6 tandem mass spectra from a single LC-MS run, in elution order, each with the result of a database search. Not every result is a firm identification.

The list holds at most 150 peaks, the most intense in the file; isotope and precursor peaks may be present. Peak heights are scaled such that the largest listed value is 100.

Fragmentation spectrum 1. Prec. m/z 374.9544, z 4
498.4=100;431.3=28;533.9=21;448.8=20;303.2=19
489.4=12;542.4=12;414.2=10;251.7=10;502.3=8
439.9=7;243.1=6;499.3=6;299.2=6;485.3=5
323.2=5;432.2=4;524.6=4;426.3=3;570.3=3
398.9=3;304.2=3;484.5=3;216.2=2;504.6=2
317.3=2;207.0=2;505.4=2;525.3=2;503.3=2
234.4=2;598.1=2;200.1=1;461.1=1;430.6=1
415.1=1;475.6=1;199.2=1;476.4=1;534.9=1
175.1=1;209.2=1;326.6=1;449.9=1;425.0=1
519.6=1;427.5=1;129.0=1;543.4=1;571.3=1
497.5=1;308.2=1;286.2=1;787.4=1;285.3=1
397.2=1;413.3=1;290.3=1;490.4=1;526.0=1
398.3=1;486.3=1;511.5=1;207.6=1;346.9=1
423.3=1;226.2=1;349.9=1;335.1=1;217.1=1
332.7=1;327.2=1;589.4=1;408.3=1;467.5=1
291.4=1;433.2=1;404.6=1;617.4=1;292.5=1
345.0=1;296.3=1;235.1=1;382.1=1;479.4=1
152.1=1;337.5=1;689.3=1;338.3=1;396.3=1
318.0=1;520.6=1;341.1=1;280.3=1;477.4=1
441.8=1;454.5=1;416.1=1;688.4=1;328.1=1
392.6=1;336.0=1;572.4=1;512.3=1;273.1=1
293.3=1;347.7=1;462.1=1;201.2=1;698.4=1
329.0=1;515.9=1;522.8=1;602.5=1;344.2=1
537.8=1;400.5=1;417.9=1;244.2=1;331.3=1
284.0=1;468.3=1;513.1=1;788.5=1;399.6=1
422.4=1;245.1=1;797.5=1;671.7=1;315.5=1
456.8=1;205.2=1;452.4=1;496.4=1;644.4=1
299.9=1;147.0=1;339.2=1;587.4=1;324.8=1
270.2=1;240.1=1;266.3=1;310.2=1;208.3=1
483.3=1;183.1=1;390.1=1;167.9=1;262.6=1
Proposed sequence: AHVS[+27.9949]FKPTVAQQR
How sure: 0.40
Lower-ranked matches: AHVSFKPT[+27.9949]VAQQR (0.35); [+27.9949]-AHVSFKPTVAQQR (0.05); AHVSFK[+27.9949]PTVAQQR (0.05); something unlisted (0.15)
The site of the modification is ambiguous.
Protein: Inter-alpha-trypsin inhibitor heavy chain H2 (ITIH2, P19823) | Taxon: Homo sapiens | Precursor neutral mass: 1495.788 Da
Matched peaks (first sequence):
  303.2 y2
  431.3 y3
  216.2 y3++
  502.3 y4
  251.7 y4++
  570.3 b5
  448.8 b8++
  498.4 b9++
  533.9 b10++
  414.2 y3-NH3
  485.3 y4-NH3
  439.9 b8-H2O++
  489.4 b9-H2O++
  415.1 y3-NH3 13C
  432.2 y3 13C
  486.3 y4-NH3 13C
  503.3 y4 13C
  571.3 b5 13C

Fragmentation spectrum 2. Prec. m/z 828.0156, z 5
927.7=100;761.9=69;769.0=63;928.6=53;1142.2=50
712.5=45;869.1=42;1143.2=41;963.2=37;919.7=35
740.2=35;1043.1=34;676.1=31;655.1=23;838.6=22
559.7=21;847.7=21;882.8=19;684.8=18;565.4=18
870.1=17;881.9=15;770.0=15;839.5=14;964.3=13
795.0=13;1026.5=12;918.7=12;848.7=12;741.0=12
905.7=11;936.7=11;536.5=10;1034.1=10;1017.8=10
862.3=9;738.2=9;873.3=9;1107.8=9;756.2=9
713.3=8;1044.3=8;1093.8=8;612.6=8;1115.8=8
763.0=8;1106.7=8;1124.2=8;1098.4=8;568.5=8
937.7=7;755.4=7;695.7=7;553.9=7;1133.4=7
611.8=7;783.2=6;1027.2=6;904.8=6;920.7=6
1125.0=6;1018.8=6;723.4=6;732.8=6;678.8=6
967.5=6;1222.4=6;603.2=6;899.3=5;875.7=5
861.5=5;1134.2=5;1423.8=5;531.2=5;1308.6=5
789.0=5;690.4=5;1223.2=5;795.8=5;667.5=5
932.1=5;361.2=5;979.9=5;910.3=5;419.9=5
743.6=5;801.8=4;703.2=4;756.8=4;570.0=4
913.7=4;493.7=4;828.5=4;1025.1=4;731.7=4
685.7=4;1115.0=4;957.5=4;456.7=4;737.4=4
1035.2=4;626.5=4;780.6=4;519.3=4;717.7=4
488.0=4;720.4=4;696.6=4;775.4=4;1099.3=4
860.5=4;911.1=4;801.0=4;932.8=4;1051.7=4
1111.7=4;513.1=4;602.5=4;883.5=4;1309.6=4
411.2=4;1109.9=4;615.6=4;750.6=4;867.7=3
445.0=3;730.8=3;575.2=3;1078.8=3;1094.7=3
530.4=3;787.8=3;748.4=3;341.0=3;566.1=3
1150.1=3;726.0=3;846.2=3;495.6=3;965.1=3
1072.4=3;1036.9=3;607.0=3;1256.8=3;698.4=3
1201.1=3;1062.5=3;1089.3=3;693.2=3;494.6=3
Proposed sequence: KGHVLFRPTVSQQQSC[+57.0215]PTC[+57.0215]STSLLN[+0.9840]GHFKVTYDVSR
How sure: 0.95
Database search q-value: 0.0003 | Protein: Inter-alpha-trypsin inhibitor heavy chain H1 (ITIH1, P19827) | Taxon: Homo sapiens | Precursor neutral mass: 4135.042 Da
Matched peaks:
  967.5 y8
  655.1 y11++
  1423.8 y12
  712.5 y12++
  769.0 y13++
  869.1 y15++
  919.7 y16++
  963.2 y17++
  1043.1 y18++
  1093.8 y19++
  1142.2 y20++
  761.9 y20+++
  838.6 b7
  676.1 b12++
  847.7 b15++
  927.7 b16++
  1026.5 b18++
  684.8 b18+++
  738.2 b19+++
  1017.8 b18-H2O++
  1107.8 a10
  740.2 b13++ or y6
  918.7 b8-NH3 or b16-H2O++

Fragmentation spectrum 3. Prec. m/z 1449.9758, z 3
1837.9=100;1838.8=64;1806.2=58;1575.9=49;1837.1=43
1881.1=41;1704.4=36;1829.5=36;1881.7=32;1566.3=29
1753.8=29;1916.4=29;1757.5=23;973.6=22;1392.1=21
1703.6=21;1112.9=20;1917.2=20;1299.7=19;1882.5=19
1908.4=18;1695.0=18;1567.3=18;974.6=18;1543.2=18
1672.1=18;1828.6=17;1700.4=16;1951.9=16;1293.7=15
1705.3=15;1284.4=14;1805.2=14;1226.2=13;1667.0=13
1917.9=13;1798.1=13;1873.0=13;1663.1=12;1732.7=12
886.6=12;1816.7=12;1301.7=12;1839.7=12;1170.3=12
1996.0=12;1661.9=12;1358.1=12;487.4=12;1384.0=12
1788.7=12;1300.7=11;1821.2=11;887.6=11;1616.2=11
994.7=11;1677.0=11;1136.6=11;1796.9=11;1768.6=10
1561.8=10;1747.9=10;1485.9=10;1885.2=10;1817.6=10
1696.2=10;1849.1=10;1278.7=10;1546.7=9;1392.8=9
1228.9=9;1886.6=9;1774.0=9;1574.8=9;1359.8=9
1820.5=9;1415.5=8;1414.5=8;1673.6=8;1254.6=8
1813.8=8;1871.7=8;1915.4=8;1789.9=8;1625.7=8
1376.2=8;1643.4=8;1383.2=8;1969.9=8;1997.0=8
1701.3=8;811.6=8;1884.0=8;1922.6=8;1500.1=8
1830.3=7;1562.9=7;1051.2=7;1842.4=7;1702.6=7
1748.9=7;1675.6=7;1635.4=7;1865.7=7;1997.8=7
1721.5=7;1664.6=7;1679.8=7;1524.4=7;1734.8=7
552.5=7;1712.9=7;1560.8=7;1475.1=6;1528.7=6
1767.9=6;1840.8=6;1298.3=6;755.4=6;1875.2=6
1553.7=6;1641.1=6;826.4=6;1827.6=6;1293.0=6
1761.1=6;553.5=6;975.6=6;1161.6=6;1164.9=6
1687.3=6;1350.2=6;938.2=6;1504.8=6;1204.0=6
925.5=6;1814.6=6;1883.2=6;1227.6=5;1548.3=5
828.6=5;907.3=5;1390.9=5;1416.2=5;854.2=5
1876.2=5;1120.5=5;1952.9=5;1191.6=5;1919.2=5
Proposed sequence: GISTSAASPAVGTVGM[+15.9949]DMDEDDDFSKWN[+0.9840]FYYSPQSSPDKK
How sure: 0.85
Lower-ranked matches: something unlisted (0.15)
Protein: Apolipoprotein B-100 (APOB, P04114) | Taxon: Homo sapiens | Precursor neutral mass: 4346.906 Da
Matched peaks:
  886.6 y8
  973.6 y9
  1136.6 y10
  1299.7 y11
  1561.8 y13
  1747.9 y14
  1350.2 y22++
  1415.5 y23++
  1546.7 y25++
  1703.6 y29++
  1788.7 y31++
  1837.1 y32++
  1881.1 y33++
  1916.4 y34++
  1951.9 y35++
  487.4 y4 or y9++
  1300.7 y11 13C
  1562.9 y13 13C
  1748.9 y14 13C

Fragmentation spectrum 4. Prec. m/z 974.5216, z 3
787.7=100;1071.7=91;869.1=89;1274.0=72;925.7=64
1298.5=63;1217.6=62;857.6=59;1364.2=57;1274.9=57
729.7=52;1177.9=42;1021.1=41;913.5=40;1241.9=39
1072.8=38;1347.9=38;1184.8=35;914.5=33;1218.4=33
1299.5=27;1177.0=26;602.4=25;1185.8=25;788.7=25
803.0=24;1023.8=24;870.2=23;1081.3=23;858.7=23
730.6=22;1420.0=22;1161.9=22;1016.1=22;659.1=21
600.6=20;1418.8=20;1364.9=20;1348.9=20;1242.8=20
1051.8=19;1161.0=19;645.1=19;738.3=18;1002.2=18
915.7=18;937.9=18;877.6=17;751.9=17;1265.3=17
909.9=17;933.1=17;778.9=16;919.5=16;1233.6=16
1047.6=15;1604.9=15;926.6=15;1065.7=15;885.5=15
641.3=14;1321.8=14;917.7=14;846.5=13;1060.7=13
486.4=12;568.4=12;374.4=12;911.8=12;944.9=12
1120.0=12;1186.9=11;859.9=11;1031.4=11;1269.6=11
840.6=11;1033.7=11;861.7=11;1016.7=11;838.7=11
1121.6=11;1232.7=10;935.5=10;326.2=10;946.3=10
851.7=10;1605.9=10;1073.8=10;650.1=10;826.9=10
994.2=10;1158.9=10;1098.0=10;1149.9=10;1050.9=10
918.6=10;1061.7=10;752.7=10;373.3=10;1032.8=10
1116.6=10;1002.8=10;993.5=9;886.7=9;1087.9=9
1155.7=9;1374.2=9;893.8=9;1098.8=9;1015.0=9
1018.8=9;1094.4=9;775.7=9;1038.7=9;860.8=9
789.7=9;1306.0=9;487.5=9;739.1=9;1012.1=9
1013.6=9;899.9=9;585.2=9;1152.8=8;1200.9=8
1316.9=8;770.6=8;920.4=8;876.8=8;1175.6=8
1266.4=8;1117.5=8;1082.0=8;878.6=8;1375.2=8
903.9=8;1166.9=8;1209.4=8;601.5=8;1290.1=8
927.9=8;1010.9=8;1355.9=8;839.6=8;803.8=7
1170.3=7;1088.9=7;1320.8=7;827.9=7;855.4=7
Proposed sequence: GHMLENHVERLWAYLTIQELLAKR as its M+1 isotope
How sure: 0.80
Lower-ranked matches: GHMLEN[+0.9840]HVERLWAYLTIQELLAKR (0.05); something unlisted (0.15)
Protein: Inter-alpha-trypsin inhibitor heavy chain H1 (ITIH1, P19827) | Taxon: Homo sapiens | Precursor neutral mass: 2920.543 Da (M+1 peak)
Matched peaks (first sequence):
  374.4 y3
  600.6 y5
  729.7 y6
  857.6 y7
  1071.7 y9
  1184.8 y10
  1347.9 y11
  1418.8 y12
  803.0 y13++
  937.9 y15++
  1002.2 y16++
  1051.8 y17++
  1241.9 y20++
  1298.5 y21++
  1364.2 y22++
  326.2 b3
  568.4 b5
  1047.6 b9
  602.4 b10++
  659.1 b11++
  751.9 b12++
  787.7 b13++
  869.1 b14++
  925.7 b15++
  1032.8 b17++
  1217.6 b20++
  1274.0 b21++
  840.6 y7-NH3
  1166.9 y10-H2O
  601.5 y5 13C
  730.6 y6 13C
  858.7 y7 13C
  1072.8 y9 13C
  1185.8 y10 13C
  1348.9 y11 13C
  1420.0 y12 13C

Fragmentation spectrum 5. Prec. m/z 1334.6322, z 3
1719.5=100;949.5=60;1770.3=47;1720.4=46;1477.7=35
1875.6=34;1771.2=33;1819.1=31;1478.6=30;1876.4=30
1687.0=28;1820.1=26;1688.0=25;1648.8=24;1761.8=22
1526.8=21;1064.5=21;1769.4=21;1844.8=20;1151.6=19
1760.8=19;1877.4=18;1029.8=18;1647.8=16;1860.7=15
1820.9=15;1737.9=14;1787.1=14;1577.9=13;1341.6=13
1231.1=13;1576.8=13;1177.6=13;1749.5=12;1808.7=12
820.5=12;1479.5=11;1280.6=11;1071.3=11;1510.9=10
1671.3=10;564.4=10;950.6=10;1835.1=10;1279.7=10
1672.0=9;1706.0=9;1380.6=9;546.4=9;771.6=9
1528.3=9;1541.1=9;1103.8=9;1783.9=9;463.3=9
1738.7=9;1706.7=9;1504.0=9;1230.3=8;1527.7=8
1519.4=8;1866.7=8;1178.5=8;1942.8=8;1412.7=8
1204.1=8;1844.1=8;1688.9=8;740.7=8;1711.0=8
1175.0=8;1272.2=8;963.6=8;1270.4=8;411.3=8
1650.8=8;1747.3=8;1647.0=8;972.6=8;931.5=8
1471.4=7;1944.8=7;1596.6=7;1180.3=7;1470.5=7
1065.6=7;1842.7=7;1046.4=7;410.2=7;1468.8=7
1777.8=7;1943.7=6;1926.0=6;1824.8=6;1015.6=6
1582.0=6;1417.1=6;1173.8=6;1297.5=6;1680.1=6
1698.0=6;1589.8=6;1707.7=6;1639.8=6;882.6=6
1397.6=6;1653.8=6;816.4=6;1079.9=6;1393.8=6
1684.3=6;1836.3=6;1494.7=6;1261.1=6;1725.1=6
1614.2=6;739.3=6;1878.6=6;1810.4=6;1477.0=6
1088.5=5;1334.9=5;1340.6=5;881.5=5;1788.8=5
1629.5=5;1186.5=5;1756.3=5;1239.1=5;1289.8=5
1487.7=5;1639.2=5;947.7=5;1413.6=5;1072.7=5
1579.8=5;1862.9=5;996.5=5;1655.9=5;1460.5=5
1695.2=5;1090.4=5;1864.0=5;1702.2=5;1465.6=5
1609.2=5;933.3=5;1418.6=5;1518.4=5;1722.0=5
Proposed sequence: HLIVTPSGC[+57.0215]GEQN[+0.9840]M[+15.9949]IGMTPTVIAVHYLDETEQWEK as its M+1 isotope
How sure: 0.45
Lower-ranked matches: HLIVTPSGC[+57.0215]GEQ[+0.9840]NM[+15.9949]IGMTPTVIAVHYLDETEQ[+0.9840]WEK (0.20); HLIVTPSGC[+57.0215]GEQN[+0.9840]M[+15.9949]IGMTPTVIAVHYLDETEQ[+0.9840]WEK (0.20); something unlisted (0.15)
Protein: Complement C3 (C3, P01024) | Taxon: Homo sapiens | Precursor neutral mass: 4000.875 Da (M+1 peak)
Matched peaks (first sequence):
  820.5 y6
  949.5 y7
  1064.5 y8
  1177.6 y9
  1340.6 y10
  1477.7 y11
  1576.8 y12
  1647.8 y13
  1029.8 y17++
  1719.5 y30++
  1819.1 y32++
  1875.6 y33++
  463.3 b4
  564.4 b5
  1151.6 b11
  1279.7 b12
  771.6 b14++
  1412.7 b26++
  1526.8 b28++
  1706.7 b31++
  931.5 y7-H2O
  546.4 b5-H2O
  1824.8 b17-H2O
  1071.3 y18-H2O++ or b20++
  1760.8 y14 or y31-H2O++
  950.6 y7 13C
  1065.6 y8 13C
  1178.5 y9 13C
  1478.6 y11 13C
  1577.9 y12 13C

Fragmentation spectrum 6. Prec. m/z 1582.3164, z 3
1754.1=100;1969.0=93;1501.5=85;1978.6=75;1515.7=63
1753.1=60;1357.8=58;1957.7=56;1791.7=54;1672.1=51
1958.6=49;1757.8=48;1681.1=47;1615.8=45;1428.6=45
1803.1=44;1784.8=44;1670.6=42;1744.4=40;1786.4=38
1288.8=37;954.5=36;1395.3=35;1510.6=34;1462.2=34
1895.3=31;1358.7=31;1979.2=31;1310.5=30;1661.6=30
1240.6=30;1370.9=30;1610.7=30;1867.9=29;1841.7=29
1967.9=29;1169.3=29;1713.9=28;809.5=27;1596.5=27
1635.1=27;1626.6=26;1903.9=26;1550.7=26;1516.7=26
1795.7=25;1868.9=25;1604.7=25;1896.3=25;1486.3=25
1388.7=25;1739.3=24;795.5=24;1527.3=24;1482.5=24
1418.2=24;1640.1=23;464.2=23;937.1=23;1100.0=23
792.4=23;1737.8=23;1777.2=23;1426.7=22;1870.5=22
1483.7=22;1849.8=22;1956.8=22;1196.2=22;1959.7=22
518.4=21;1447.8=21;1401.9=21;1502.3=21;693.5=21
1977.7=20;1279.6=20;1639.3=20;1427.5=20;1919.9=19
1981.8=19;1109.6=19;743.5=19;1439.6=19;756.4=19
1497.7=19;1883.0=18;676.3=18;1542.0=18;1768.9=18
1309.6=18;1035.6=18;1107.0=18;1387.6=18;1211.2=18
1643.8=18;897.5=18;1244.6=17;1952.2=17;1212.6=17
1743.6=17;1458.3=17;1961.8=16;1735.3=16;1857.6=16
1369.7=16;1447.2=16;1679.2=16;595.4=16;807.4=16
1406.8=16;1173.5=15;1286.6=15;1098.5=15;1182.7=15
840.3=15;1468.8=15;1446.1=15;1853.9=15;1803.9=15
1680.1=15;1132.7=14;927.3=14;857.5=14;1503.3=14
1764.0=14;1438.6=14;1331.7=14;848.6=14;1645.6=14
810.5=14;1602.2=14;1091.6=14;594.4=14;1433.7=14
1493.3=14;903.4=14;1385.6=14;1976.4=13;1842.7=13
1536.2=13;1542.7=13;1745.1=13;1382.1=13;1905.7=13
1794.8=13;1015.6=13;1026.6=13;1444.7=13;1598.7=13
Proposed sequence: DTWVEHWPEEDEC[+57.0215]QDEEN[+0.9840]QKQC[+57.0215]QDLGAFTESMVVFGC[+57.0215]PN
How sure: 0.25
Lower-ranked matches: DTWVEHWPEEDEC[+57.0215]QDEENQKQC[+57.0215]QDLGAFTESMVVFGC[+57.0215]PN as its M+1 isotope (0.20); DTWVEHWPEEDEC[+57.0215]QDEENQ[+0.9840]KQC[+57.0215]QDLGAFTESMVVFGC[+57.0215]PN (0.15); DTWVEHWPEEDEC[+57.0215]QDEENQKQ[+0.9840]C[+57.0215]QDLGAFTESMVVFGC[+57.0215]PN (0.10); something unlisted (0.30)
Precursor neutral mass: 4743.927 Da
Matched peaks (first sequence):
  594.4 y5
  792.4 y7
  1240.6 y11
  1387.6 y12
  1515.7 y14
  1743.6 y16
  1395.3 y24++
  1510.6 y37+++
  954.5 b7
  1309.6 b10
  857.5 b13++
  1841.7 b14
  1956.8 b15
  1357.8 b21++
  1501.5 b23++
  1615.8 b25++
  1753.1 b28++
  1497.7 y14-H2O
  1428.6 b22-H2O++
  1670.6 b27-H2O++
  1744.4 b28-H2O++
  1842.7 b14 13C

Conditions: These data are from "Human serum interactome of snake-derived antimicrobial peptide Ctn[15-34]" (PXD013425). The sample comes from Homo sapiens. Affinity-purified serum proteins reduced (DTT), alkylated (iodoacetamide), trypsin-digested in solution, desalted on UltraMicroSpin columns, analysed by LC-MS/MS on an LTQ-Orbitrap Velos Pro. The enzyme used for digestion was trypsin. Peptides were fragmented with CID and the spectra were recorded on LTQ Orbitrap Velos. Fragments were measured at unit resolution, so match them within 0.5 m/z.